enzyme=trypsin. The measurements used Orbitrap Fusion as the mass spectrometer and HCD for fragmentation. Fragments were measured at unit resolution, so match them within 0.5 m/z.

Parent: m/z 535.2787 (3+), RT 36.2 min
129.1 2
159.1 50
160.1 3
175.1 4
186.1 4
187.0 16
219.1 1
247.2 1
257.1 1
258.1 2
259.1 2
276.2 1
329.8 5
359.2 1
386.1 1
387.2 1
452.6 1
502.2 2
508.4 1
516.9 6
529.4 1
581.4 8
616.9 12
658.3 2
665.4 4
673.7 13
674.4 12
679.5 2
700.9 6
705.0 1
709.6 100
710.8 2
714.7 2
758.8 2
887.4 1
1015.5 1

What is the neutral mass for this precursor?
The calculation (m/z − 1.00728) × 3 returns 1602.814 Da.

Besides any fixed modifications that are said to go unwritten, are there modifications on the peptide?
Nope.

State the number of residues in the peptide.
14 residues.

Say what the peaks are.
175.1,y1
329.8,y5++
516.9,y8++
581.4,y9++
616.9,y10++
673.7,y11++
709.6,y12++
187.0,b2
159.1,a2

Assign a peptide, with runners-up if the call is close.
SVANAEQMDRLLTR [almost certain]

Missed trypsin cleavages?
Missed sites: 1, after R10.

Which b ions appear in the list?
b2.

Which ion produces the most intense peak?
Ion: y12++. m/z: 709.6. Corresponds to the last 12 residues (ANAEQMDRLLTR), charge 2+.

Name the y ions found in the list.
y1, y5, y8, y9, y10, y11 and y12.